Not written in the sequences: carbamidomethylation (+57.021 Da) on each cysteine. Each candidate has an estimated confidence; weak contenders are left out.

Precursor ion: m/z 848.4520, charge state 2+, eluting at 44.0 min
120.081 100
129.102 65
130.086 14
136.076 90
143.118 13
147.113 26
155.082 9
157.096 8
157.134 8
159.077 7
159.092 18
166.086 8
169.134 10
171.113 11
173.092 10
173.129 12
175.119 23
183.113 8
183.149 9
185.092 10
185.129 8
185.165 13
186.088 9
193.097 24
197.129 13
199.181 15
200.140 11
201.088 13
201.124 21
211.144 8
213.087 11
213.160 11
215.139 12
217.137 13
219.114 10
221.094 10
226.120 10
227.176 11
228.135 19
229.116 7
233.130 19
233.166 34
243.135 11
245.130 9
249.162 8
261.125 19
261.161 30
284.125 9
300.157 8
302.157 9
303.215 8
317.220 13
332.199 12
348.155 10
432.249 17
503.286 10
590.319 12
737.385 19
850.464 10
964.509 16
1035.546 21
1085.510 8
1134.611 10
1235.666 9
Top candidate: LFAEISANIFSAN(deam)GIK (0.99)
Modifications: deamidation on N13
Molecular formula: C78H122N18O24
Theoretical neutral mass: 1694.8879 Da
Mass error: +0.9 ppm
Intensity explained: 40%
Backbone bonds with an ion: 12 of 15
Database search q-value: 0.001
Observed mass: 1694.889 Da
Ion assignments:
147.113 y1
317.220 y3
432.249 y4
503.286 y5
590.319 y6
737.385 y7
850.464 y8
964.509 y9
1035.546 y10
1235.666 y12
261.161 b2
332.199 b3
129.102 y1-H2O
130.086 y1-NH3
233.166 a2
348.155 internal-FAE
120.081 immonium F

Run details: The peptides come from proteins digested with trypsin. The instrument was Q Exactive HF, and the fragmentation method was HCD.